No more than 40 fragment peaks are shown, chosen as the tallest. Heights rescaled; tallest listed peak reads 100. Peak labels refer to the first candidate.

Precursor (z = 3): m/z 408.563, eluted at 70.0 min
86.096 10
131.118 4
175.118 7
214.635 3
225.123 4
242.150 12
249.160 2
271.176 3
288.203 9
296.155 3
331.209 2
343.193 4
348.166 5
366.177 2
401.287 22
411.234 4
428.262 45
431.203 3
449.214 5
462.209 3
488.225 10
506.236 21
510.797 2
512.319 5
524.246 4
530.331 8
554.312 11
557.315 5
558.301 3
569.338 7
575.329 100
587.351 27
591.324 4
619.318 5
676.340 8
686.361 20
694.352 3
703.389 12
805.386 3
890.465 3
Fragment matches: 175.12 (y1 +R); 288.20 (y2 +L); 401.29 (y3 +L); 530.33 (y4 +E); 587.35 (y5 +G); 366.18 (b3 +EVH); 524.25 (b5 +TG); 694.35 (b7 +LG); 271.18 (y2-NH3); 512.32 (y4-H2O); 569.34 (y5-H2O); 348.17 (b3-H2O); 449.21 (b4-H2O); 506.24 (b5-H2O); 619.32 (b6-H2O); 676.34 (b7-H2O); 805.39 (b8-H2O); 86.10 (immonium L/I)
Sequence: EVHTGLGELLR, confident
Mods: none
Molecular formula: C53H90N16O17
Share of listed intensity explained: 37%
Bond coverage: 7 of 10
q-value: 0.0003
Species: Mus musculus
Measured neutral mass: 1222.667 Da
Peptide ends: one end was not made by the enzyme

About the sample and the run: The sample analysed here came from Mus musculus. Protein digestion was performed with trypsin. Tandem mass spectra were obtained on Q Exactive.